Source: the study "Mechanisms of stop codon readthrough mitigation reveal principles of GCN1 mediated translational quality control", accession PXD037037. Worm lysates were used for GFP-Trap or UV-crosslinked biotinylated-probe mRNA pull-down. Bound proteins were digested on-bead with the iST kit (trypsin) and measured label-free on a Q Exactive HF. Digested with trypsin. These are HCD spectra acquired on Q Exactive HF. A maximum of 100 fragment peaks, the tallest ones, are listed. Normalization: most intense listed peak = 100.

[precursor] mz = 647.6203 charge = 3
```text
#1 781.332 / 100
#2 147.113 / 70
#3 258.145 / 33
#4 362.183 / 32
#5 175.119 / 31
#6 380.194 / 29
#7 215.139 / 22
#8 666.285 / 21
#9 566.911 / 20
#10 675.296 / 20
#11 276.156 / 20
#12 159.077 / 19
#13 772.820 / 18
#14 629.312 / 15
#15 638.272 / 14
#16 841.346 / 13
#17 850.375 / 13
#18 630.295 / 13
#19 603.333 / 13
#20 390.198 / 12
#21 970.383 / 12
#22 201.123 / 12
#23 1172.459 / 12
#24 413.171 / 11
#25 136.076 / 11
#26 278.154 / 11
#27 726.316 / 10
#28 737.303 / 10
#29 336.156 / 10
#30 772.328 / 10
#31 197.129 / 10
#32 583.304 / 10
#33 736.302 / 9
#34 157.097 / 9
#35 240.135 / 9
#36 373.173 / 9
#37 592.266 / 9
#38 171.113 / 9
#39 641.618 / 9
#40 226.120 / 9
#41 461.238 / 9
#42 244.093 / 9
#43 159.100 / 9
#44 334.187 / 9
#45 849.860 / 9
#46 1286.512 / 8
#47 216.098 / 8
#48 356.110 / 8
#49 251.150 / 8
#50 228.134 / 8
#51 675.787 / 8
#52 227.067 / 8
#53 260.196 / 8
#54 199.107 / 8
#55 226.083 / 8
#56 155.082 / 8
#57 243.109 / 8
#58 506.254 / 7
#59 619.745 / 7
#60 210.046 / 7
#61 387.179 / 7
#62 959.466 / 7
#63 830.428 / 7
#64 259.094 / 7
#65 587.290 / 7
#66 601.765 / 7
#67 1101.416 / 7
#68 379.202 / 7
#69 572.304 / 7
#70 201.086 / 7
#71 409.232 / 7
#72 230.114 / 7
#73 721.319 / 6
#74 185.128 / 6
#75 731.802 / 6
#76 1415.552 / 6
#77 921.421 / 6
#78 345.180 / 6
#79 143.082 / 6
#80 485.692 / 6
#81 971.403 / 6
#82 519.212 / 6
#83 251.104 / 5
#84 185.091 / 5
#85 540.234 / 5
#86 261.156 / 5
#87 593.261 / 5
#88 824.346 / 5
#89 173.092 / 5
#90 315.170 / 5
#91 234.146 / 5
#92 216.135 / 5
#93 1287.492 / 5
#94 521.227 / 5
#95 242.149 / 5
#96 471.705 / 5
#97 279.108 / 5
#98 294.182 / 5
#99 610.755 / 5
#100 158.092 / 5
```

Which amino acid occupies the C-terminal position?
Lysine, symbol K.

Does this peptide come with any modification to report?
The answer is no.

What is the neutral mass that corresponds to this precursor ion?
1939.839 Da. Working: subtract the proton mass 1.00728 from the m/z, then multiply by 3.

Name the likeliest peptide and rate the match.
{"ELHPDRNQDDEMANEK": "99%"}

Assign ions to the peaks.
147.11 → y1
276.16 → y2
390.20 → y3
461.24 → y4
721.32 → y6
781.33 → y13++
521.23 → y13+++
849.86 → y14++
566.91 → y14+++
380.19 → b3
592.27 → b5
675.30 → b11++
258.15 → y2-H2O
373.17 → y3-NH3
772.33 → y13-H2O++
772.82 → y13-NH3++
841.35 → y14-NH3++
362.18 → b3-H2O
601.77 → b10-H2O++
666.29 → b11-H2O++
731.80 → b12-H2O++
824.35 → b14-H2O++
215.14 → a2
641.62 → precursor-H2O+++
216.10 → internal-QD-CO
243.11 → internal-NQ
244.09 → internal-QD
251.15 → internal-LH
726.32 → internal-PDRNQD